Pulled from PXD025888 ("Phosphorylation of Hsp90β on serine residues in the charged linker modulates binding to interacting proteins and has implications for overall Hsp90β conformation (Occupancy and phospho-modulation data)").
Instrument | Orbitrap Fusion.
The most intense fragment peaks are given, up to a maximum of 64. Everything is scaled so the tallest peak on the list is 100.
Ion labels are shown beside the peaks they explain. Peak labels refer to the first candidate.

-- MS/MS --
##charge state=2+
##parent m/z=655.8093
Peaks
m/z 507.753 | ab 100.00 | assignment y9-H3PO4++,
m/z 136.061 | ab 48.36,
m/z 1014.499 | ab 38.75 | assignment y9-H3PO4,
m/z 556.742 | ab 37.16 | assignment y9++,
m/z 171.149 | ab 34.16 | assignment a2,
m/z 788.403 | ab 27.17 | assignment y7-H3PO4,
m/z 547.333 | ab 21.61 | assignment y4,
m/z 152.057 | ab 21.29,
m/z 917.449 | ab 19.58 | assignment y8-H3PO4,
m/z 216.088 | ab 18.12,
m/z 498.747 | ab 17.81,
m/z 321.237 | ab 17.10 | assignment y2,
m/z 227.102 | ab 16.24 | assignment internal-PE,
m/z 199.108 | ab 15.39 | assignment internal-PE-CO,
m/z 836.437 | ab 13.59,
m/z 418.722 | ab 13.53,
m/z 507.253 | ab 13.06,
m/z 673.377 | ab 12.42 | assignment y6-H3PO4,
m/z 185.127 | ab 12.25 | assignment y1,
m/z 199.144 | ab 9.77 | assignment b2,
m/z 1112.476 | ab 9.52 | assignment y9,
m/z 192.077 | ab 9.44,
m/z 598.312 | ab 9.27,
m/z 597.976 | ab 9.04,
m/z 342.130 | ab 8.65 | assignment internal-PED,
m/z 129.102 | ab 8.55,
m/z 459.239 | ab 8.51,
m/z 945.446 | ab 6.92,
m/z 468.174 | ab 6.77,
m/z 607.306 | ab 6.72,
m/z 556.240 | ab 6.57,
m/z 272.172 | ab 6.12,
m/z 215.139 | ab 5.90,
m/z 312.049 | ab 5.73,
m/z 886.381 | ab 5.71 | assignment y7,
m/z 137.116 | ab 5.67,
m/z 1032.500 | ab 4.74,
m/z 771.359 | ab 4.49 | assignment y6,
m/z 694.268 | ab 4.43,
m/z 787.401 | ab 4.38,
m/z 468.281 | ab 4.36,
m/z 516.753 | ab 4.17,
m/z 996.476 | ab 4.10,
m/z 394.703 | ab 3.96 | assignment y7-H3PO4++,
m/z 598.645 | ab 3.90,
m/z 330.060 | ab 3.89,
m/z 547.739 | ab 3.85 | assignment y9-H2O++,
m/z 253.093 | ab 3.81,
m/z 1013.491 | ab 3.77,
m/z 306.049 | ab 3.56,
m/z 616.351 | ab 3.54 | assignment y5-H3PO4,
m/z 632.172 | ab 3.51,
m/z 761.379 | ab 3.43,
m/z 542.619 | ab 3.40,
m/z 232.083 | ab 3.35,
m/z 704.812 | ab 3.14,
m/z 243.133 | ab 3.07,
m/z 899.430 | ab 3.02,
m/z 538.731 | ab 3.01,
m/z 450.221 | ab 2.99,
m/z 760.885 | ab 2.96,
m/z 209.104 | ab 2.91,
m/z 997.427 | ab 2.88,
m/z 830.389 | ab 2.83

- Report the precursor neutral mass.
  1309.604 Da, from (m/z − 1.00728) × 2.

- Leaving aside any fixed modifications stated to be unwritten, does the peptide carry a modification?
  Yes; phosphorylation on S7, a heavy SILAC label on K10 and a heavy SILAC label on R11.

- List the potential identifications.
    VVPEDGS[+79.9663]PEK[+8.0142]R[+10.0083] [0.99]